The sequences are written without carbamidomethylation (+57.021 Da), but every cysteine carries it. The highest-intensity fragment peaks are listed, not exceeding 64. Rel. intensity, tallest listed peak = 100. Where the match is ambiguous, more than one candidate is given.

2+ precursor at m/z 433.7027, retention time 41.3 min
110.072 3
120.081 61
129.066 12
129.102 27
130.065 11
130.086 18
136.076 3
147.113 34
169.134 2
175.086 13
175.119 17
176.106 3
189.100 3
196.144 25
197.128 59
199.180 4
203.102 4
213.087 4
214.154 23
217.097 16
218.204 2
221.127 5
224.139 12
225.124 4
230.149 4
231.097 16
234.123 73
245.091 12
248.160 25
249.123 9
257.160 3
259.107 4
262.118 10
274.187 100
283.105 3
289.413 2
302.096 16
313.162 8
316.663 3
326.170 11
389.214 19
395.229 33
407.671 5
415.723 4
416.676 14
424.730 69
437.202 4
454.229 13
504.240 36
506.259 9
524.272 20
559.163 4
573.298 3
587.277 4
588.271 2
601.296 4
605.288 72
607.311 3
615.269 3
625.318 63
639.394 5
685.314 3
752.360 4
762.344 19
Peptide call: NFTDDVR
Estimated confidence: 99%
Mods: none
Formula: C36H55N11O14
Calculated mass: 865.3930 Da
Backbone bonds with an ion: 6 of 6
Organism: Liquorilactobacillus hordei
Observed mass: 865.391 Da
Order not fixed by the main ion series: none
Identified fragments: 175.119 = y1 +R, 274.187 = y2 +V, 389.214 = y3 +D, 504.240 = y4 +D, 605.288 = y5 +T, 752.360 = y6 +F, 262.118 = b2 +NF, 257.160 = y2-NH3, 587.277 = y5-H2O, 245.091 = b2-NH3, 234.123 = a2, 120.081 = imm. F

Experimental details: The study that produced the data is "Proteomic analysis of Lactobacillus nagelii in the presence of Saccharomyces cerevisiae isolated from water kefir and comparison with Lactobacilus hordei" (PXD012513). Sample conditions: organism: Liquorilactobacillus hordei; strain: TMW 1.1822; material: whole culture cells; treatment: none (single culture); time: 10 hour; medium: water kefir medium. Cleavage enzyme: trypsin. Instrument = Q Exactive HF; fragmentation = HCD.